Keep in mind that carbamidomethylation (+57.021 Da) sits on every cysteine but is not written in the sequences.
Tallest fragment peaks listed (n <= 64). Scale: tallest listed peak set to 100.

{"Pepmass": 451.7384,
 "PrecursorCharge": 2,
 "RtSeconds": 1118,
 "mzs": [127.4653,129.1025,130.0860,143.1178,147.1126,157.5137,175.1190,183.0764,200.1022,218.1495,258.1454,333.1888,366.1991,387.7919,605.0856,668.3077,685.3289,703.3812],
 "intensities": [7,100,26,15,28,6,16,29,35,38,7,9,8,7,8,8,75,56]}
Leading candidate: AQAEREAK
Certainty: very likely, 90%
PTMs: none
Molecular formula: C36H63N13O14
Calculated mass: 901.4617 Da
Precursor mass error: +0.6 ppm
Matched intensity: 83%
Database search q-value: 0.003
Source protein: Plectin (PLEC, Q15149)
Neutral mass: 901.462 Da
Fragment annotation:
m/z 129.1025: y1-H2O
m/z 685.3289: b6
m/z 703.3812: y6
m/z 218.1495: y2
m/z 200.1022: b2
m/z 183.0764: b2-NH3
m/z 147.1126: y1
m/z 130.0860: y1-NH3
m/z 668.3077: b6-NH3

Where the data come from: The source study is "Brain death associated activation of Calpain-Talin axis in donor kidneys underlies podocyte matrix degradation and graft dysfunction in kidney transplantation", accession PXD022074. The sample material stems from Homo sapiens. The sample: run type: fraction series; material: kidney cortex biopsy, pooled; fraction: gel slice 08. The sample was digested using trypsin. Instrument: Q Exactive HF.